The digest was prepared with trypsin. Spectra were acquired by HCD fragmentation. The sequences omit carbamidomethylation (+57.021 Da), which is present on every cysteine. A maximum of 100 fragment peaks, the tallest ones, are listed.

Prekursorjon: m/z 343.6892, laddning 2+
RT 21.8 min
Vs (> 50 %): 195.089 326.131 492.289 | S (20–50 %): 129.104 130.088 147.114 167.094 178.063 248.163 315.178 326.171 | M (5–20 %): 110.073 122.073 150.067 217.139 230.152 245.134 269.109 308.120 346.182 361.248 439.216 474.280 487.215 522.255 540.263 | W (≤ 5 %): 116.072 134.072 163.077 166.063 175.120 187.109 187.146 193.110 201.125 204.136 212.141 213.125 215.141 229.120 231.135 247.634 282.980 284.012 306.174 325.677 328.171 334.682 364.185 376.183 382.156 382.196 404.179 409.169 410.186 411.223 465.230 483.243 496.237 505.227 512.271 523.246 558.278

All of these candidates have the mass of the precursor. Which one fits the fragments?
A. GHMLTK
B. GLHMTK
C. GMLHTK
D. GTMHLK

(A)
Matched ions (b and y): 9 for A, 5 for B, 5 for C and 3 for D.

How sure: firm, 98%
Explained peaks:
  110.07 immonium H
  129.10 y1-H2O
  130.09 y1-NH3
  147.11 y1
  167.09 a2
  187.15 LT-CO internal
  195.09 b2
  215.14 LT internal
  217.14 ML-CO internal
  230.15 y2-H2O
  231.14 y2-NH3
  245.13 ML internal
  248.16 y2
  269.11 HM internal
  306.17 y5-H2O(2+)
  308.12 b3-H2O
  315.18 y5(2+)
  326.13 b3
  328.17 MLT-H2O internal
  334.68 prec-H2O(2+)
  346.18 MLT internal
  361.25 y3
  382.20 HML internal
  411.22 a4
  439.22 b4
  474.28 y4-H2O
  483.24 HMLT internal
  492.29 y4
  512.27 a5
  522.26 b5-H2O
  540.26 b5